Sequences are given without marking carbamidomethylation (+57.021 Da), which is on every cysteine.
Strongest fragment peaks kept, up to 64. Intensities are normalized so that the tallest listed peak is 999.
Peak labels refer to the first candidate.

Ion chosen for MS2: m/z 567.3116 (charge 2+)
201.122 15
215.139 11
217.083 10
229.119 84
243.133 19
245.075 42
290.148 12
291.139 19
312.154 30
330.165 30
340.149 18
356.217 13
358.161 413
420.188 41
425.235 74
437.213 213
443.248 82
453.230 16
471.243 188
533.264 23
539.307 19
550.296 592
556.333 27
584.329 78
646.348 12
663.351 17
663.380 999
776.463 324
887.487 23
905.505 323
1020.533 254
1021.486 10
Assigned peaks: {"290.148": "y2", "437.213": "y3", "550.296": "y4", "663.380": "y5", "776.463": "y6", "905.505": "y7", "1020.533": "y8", "229.119": "b2", "358.161": "b3", "471.243": "b4", "584.329": "b5", "420.188": "y3-NH3", "533.264": "y4-NH3", "646.348": "y5-NH3", "887.487": "y7-H2O", "340.149": "b3-H2O", "453.230": "b4-H2O", "201.122": "a2", "330.165": "a3", "443.248": "a4", "556.333": "a5", "215.139": "EI-CO internal", "217.083": "DE-CO internal", "243.133": "EI internal", "245.075": "DE internal", "356.217": "EII internal"}
Peptide call: IDEIIIFDR
P(correct): 99%
Lower-ranked matches: none in contention
PTMs: none | Formula: C52H84N12O16 | Mass error: -3.7 ppm | Cleavages seen: 7 of 8 | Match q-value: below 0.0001 | Organism: Akkermansia muciniphila | Order taken from the database: D8-R9

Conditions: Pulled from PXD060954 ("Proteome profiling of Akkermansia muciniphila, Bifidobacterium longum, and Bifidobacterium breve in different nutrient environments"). The biological source of the sample is Akkermansia muciniphila ATCC BAA-835. Sample details: strain: ATCC BAA-835; treatment: monoculture; medium: BHI base medium; material: cell pellet; time: 24 h. The protease here was trypsin. These spectra were measured on timsTOF Pro.